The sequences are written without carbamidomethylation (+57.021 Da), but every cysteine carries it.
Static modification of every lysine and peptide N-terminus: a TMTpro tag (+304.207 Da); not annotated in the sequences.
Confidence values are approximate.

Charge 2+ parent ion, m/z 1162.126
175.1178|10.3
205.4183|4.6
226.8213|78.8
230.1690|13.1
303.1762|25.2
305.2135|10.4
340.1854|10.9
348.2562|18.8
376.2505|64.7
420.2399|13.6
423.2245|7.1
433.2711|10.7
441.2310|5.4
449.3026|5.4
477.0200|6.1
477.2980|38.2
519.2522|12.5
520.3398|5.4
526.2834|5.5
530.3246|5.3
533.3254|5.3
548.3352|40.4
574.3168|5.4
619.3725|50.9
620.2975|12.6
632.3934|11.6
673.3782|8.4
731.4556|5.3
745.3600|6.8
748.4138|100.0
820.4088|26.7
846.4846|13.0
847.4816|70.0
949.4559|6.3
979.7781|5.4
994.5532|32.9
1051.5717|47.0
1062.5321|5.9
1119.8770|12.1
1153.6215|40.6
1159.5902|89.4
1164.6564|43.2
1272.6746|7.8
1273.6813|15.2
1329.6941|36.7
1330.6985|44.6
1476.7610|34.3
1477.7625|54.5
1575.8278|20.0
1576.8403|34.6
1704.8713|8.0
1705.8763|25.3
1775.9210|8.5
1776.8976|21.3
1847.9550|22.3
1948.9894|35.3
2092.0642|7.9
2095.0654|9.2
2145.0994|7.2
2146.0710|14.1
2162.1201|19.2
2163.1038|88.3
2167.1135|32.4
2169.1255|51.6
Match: ATAAEVFGLPLETVTSEQR
Conf.: 99%
Not ruled out: none in contention
Modifications: only the fixed ones | Order not shown by the fragments: T13-V14, S16-E17
What each peak is: 175.1178 y1 +R, 303.1762 y2 +Q, 519.2522 y4 +SE, 620.2975 y5 +T, 820.4088 y7 +TV, 949.4559 y8 +E, 1062.5321 y9 +L, 1159.5902 y10 +P, 1272.6746 y11 +L, 1329.6941 y12 +G, 1476.7610 y13 +F, 1575.8278 y14 +V, 1704.8713 y15 +E, 1775.9210 y16 +A, 376.2505 b1 +A, 477.2980 b2 +T, 548.3352 b3 +A, 619.3725 b4 +A, 748.4138 b5 +E, 847.4816 b6 +V, 994.5532 b7 +F, 1051.5717 b8 +G, 1164.6564 b9 +L, 530.3246 b3-H2O, 348.2562 a1, 449.3026 a2, 520.3398 a3, 1153.6215 parent-NH3++, 340.1854 int PLE, 441.2310 int PLET, 305.2135 intact tag, 1330.6985 y12 iso1, 1477.7625 y13 iso1, 1576.8403 y14 iso1

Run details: Digestion enzyme: trypsin. Instrument: Orbitrap Fusion Lumos.